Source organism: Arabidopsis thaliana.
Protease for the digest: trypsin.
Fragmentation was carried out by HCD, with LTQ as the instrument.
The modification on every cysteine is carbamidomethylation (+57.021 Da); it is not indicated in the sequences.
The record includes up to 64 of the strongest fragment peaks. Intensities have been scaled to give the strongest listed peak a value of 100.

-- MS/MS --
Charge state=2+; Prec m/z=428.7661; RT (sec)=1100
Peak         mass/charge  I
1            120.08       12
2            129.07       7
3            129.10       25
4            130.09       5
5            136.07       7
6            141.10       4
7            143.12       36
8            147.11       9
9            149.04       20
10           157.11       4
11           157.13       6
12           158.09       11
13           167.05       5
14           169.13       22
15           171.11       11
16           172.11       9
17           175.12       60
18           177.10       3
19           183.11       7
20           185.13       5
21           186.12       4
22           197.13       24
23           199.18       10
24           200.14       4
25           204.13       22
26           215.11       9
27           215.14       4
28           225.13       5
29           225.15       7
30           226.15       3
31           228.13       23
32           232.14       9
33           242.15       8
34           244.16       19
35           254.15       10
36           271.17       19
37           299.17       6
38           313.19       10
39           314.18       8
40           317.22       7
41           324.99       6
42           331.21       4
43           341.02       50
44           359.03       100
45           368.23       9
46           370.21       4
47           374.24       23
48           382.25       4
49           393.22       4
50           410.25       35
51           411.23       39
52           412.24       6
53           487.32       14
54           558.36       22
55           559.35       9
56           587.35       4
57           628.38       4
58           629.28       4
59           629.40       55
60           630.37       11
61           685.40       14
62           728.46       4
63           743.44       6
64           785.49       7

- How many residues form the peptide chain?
  Number of residues: 10.

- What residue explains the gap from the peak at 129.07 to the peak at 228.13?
  The spacing of 99.06 matches valine (V), whose residue mass is 99.07.

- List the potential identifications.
  AGVAALGLGK (confidence 99%)

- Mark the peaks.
  b2 = 129.07 | y1-H2O = 129.10 | y1-NH3 = 130.09 | y1 = 147.11 | y2-H2O = 186.12 | a3 = 200.14 | y2 = 204.13 | b3 = 228.13 | VAA internal = 242.15 | y5++ = 244.16 | a4 = 271.17 | b4 = 299.17 | AALG internal = 313.19 | y3 = 317.22 | b5 = 370.21 | y4 = 374.24 | y5 = 487.32 | y6 = 558.36 | y7 = 629.40 | y8 = 728.46 | y9 = 785.49

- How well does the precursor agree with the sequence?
  That is an error of -0.2 ppm, since the calculated m/z is 428.7662.

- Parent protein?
  Bifunctional aspartate aminotransferase and glutamate/aspartate-prephenate aminotransferase (PAT, Q9SIE1), residues 346 to 355 (shared; other genes: 1).

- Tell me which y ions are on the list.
  y1, y2, y3, y4, y5, y6, y7, y8 and y9.

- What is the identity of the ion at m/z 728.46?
  The annotation at m/z 728.46 is y8, which stands for the last 8 residues (VAALGLGK), charge 1+.